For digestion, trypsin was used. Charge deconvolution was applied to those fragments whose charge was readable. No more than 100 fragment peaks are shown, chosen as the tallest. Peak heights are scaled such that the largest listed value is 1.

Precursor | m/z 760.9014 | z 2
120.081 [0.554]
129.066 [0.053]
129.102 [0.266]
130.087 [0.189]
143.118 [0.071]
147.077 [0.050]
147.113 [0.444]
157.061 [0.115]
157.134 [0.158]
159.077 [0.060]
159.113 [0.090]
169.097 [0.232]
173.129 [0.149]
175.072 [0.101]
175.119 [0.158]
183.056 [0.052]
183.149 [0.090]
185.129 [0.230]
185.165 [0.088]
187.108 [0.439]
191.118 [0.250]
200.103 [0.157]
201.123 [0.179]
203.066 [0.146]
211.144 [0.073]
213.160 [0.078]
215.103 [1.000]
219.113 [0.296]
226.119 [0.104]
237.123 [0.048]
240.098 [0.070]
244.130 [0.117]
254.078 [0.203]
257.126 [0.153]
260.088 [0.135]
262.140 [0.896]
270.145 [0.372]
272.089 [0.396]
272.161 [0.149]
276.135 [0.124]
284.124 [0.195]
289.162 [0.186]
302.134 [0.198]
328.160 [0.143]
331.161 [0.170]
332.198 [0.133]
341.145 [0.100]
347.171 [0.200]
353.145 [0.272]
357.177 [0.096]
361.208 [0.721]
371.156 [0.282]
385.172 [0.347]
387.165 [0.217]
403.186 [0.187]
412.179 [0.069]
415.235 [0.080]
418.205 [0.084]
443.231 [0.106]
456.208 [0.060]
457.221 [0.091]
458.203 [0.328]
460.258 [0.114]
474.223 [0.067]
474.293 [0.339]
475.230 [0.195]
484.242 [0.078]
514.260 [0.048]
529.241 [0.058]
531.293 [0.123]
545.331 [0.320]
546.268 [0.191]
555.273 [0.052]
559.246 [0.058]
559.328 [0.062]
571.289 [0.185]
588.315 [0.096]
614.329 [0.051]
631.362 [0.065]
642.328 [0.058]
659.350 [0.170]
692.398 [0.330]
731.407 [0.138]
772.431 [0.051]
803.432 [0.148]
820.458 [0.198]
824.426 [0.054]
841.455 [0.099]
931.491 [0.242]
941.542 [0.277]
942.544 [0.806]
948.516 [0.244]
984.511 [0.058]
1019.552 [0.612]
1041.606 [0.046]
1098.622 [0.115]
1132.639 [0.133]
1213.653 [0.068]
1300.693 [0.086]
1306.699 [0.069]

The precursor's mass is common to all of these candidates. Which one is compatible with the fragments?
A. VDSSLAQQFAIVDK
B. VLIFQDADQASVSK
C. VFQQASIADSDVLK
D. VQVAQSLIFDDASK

A, VDSSLAQQFAIVDK. Matched b and y ions by option: 13 for A, 2 for B, 2 for C and 1 for D.

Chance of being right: 99%
Peak annotations: immonium F at 120.081, y1-18 at 129.102, y1-17 at 130.087, internal SS-28 at 147.077, y1 at 147.113, internal SS-18 at 157.061, internal LA-28 at 157.134, internal SL-28 at 173.129, internal SS at 175.072, internal LA at 185.129, internal IV-28 at 185.165, a2 at 187.108, internal FA-28 at 191.118, internal AQ at 200.103, internal SL at 201.123, internal DS at 203.066, internal IV at 213.160, b2 at 215.103, internal FA at 219.113, y2-18 at 244.130, internal QQ at 257.126, y2 at 262.140, internal SLA at 272.161, internal QF at 276.135, b3-18 at 284.124, b3 at 302.134, internal AQQ at 328.160, internal FAI at 332.198, internal QFA at 347.171, y3 at 361.208, b4-18 at 371.156, internal DSSL at 403.186, internal QFAI at 460.258, y4 at 474.293, internal AQQF at 475.230, b5-18 at 484.242, y5 at 545.331, b6-18 at 555.273, y6 at 692.398, y7-17 at 803.432, y7 at 820.458, y8-17 at 931.491, y8 at 948.516, y9 at 1019.552, y10 at 1132.639, y12 at 1306.699